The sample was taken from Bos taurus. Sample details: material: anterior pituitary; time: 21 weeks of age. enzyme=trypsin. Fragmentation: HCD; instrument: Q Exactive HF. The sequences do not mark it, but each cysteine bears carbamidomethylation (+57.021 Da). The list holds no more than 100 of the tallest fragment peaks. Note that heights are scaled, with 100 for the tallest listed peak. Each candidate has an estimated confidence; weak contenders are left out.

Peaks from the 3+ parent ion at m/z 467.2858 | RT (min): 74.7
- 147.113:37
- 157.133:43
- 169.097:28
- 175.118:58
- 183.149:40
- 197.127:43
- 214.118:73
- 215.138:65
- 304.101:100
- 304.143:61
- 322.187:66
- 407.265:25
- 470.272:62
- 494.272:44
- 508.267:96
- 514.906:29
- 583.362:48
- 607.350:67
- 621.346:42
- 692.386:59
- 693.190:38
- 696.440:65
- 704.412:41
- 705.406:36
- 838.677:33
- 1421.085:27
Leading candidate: VRVDLLPLYVGR [0.99]
Modified residues: none
Precursor error: +0.6 ppm
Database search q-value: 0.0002
Observed mass: 1398.836 Da
Fragment matches: 175.12 y1, 470.27 b4, 494.27 y4, 583.36 b5, 607.35 y5, 696.44 b6, 704.41 y6